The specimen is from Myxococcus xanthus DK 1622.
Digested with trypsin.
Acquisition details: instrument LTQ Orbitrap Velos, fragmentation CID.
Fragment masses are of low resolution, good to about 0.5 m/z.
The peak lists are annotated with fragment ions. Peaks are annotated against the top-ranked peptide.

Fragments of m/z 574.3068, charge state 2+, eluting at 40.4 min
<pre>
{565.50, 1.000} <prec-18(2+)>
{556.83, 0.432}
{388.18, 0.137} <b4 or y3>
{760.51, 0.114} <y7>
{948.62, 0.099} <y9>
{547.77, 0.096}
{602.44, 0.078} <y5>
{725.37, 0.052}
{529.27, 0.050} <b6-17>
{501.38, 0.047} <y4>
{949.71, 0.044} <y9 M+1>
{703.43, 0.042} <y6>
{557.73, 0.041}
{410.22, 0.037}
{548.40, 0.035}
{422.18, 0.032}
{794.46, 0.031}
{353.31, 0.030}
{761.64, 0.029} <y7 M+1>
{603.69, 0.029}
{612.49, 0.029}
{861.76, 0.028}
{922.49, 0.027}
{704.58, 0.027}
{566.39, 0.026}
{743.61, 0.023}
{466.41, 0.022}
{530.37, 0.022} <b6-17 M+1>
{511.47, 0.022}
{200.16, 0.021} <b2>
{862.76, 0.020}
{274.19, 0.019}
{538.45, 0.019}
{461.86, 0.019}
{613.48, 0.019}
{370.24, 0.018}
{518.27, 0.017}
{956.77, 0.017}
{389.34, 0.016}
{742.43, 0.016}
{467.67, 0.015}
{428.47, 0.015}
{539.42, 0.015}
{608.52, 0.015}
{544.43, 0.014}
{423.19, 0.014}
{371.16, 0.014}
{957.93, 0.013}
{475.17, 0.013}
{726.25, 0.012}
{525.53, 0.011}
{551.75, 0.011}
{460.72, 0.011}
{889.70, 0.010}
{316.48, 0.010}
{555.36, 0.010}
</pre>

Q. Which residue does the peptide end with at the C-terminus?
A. R = arginine.

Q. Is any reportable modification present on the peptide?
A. No, nothing to report.

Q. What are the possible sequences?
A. QASTGTTINVR, 0.99

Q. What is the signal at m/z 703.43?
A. m/z 703.43 = y6; the last 6 residues (TTINVR), charge 1+.

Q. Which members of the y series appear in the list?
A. y4, y5, y6, y7 and y9.